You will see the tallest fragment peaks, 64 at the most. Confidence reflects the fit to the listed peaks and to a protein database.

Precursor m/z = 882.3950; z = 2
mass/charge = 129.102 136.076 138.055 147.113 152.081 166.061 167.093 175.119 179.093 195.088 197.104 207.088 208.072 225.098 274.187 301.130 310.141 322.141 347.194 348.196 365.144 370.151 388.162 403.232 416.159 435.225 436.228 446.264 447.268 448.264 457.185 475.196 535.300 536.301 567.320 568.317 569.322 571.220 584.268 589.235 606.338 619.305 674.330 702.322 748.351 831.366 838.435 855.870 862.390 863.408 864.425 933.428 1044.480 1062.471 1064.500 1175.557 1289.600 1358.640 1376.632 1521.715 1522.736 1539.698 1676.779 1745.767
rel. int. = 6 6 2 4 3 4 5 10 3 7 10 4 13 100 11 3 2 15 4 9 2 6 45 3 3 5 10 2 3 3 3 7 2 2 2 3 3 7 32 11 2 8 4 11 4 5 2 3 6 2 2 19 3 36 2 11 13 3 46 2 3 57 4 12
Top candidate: SHYSNIEANESEEVR
Assignment confidence: almost certain, 99%
Chemical formula: C72H110N22O30
Precursor mass error: -0.2 ppm
Share of listed intensity explained: 71%
Backbone bonds with an ion: 12 of 14
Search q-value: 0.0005
Fragment matches:
ion	m/z
immonium Y	136.076
y1	175.119
a2	197.104
b2-H2O	207.088
b2	225.098
y2	274.187
int(HY)	301.130
int(YSN)	365.144
b3-H2O	370.151
b3	388.162
y3	403.232
b4-H2O	457.185
b4	475.196
b5-H2O	571.220
b5	589.235
y5	619.305
a6	674.330
b6	702.322
y6	748.351
b7	831.366
y7	862.390
y8	933.428
y9	1062.471
y10	1175.557
y11	1289.600
y12	1376.632
y13	1539.698

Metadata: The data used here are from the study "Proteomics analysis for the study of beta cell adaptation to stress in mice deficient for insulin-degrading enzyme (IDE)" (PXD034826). In terms of species, the sample is from Mus musculus. The sample: strain: NOD; material: pancreatic islets. Digestion enzyme: trypsin. The peptides were measured on timsTOF. Fragment m/z values are singly charged equivalents where a charge could be assigned, and as recorded otherwise.